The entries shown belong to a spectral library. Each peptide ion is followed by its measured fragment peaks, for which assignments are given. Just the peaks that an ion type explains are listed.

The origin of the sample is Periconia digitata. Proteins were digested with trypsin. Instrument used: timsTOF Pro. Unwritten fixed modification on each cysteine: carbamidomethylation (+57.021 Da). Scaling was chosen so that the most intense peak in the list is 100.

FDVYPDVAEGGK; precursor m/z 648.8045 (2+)
(235.107, 4) = a2,(263.098, 6) = b2,(334.173, 1) = a3,(362.167, 13) = b3,(461.238, 1) = y5,(468.217, 2) = y9(2+),(497.236, 8) = a4,(512.235, 3) = int. PDVAE,
(525.231, 4) = b4,(560.298, 2) = y6,(675.324, 8) = y7,(772.377, 100) = y8,(917.437, 1) = y9-H2O,(935.441, 36) = y9,(1034.509, 11) = y10,(1149.534, 4) = y11
Reliability: confident

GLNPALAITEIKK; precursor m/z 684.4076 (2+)
(365.179, 4) = b4-NH3,(382.211, 2) = b4,(493.808, 6) = y9(2+),(566.330, 10) = b6,(590.848, 9) = y11-NH3(2+),(599.365, 5) = y11(2+),(618.380, 34) = y5,(675.899, 7) = parent-NH3(2+),
(731.458, 13) = y6,(802.493, 33) = y7,(915.586, 6) = y8,(963.517, 4) = b10-NH3,(986.614, 19) = y9,(1083.681, 100) = y10
Reliability: confident

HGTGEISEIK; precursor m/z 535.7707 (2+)
(476.272, 1) = y4,(482.194, 3) = b5,(526.768, 10) = parent-H2O(2+),(589.346, 2) = y5,(595.279, 3) = b6,(654.317, 1) = a7,(664.305, 2) = b7-H2O,(682.306, 6) = b7,
(775.417, 5) = y7,(793.344, 5) = b8-H2O,(811.354, 19) = b8,(876.459, 6) = y8,(924.425, 4) = b9,(933.484, 15) = y9,(1070.534, 100) = parent
Reliability: confident